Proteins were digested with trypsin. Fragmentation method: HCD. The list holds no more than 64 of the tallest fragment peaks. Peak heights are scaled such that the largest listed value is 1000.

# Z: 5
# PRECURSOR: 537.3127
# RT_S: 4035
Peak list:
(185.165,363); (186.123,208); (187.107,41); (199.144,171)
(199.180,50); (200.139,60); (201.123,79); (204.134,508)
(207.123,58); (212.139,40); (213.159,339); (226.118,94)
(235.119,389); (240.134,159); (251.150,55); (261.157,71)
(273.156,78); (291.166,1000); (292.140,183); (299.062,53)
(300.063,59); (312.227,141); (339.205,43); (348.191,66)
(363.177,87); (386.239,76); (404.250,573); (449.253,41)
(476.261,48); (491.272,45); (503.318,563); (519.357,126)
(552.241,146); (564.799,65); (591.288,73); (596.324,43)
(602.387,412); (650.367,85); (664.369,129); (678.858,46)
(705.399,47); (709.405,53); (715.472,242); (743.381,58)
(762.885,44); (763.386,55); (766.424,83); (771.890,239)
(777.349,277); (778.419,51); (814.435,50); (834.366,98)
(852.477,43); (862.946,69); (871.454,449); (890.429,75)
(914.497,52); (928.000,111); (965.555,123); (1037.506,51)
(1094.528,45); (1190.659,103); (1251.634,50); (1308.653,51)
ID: AKPH(+57.02)TIFLPQHIDADLILVVLSGK (prob. 40%) / AK(+57.02)PHTIFLPQHIDADLILVVLSGK (prob. 25%) / (+57.02)-AKPHTIFLPQHIDADLILVVLSGK (prob. 5%)
Neutral mass: 2681.527 Da
Peak identities, assuming the first:
int. LV-CO	185.165
y2-H2O	186.123
y2-NH3	187.107
int. VV	199.144
b2	200.139
int. LS	201.123
y2	204.134
int. LV	213.159
int. PQ	226.118
int. HI	251.150
y3-H2O	273.156
y3	291.166
int. PH(+57.02)	292.140
int. LVV	312.227
int. LPQ	339.205
int. PQH	363.177
y4-H2O	386.239
y4	404.250
int. LPQH	476.261
b4	491.272
y5	503.318
int. PQHID	591.288
y6	602.387
b11 2+	664.369
b6	705.399
y7	715.472
int. PH(+57.02)TIFL	766.424
b13 2+	778.419
b7	852.477
b15-NH3 2+	862.946
b15 2+	871.454
b16 2+	928.000
b8	965.555
b10	1190.659